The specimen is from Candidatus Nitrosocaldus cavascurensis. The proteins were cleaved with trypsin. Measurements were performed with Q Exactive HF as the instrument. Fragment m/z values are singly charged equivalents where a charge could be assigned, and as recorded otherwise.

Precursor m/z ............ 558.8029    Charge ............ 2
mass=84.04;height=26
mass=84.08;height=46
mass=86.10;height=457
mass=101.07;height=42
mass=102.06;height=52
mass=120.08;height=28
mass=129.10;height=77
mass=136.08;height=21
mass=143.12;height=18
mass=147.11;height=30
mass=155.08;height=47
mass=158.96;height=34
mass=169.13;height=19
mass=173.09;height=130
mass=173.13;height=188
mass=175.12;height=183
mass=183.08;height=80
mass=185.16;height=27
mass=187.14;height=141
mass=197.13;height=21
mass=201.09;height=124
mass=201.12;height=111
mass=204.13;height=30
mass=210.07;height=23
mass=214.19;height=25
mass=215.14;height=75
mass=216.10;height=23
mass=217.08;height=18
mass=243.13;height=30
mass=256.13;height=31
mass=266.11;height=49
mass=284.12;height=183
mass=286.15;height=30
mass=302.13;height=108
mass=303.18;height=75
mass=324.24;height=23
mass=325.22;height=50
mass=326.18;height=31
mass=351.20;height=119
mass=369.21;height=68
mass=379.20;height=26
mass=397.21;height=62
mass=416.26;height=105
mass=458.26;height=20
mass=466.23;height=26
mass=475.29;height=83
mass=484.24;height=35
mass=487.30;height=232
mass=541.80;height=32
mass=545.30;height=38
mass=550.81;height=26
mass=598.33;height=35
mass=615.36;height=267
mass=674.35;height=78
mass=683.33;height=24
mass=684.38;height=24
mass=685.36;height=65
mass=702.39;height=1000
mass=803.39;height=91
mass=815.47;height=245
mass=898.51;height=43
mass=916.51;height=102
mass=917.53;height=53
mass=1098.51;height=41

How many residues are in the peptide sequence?
Number of residues: 10.

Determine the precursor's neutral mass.
M = (m/z − 1.00728) × 2 = 1115.591 Da.

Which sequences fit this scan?
EATLSQALQR
Match confidence: confident, 99%
Other possibilities: nothing close

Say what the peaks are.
[(175.12, "y1"), (303.18, "y2"), (416.26, "y3"), (487.30, "y4"), (615.36, "y5"), (702.39, "y6"), (815.47, "y7"), (201.09, "b2"), (302.13, "b3"), (286.15, "y2-NH3"), (598.33, "y5-NH3"), (684.38, "y6-H2O"), (685.36, "y6-NH3"), (898.51, "y8-H2O"), (183.08, "b2-H2O"), (284.12, "b3-H2O"), (397.21, "b4-H2O"), (484.24, "b5-H2O"), (683.33, "b7-H2O"), (102.06, "a1"), (173.09, "a2"), (173.13, "int LS-CO"), (187.14, "int TL-CO"), (197.13, "int TL-H2O"), (201.12, "int LS"), (215.14, "int TL"), (216.10, "int SQ"), (84.04, "imm. E-H2O"), (86.10, "imm. L/I"), (101.07, "imm. Q")]

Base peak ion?
m/z 702.39 corresponds to y6, i.e. the last 6 residues (SQALQR), charge 1+.

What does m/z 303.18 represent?
m/z 303.18, ion y2, the last 2 residues (QR), charge 1+.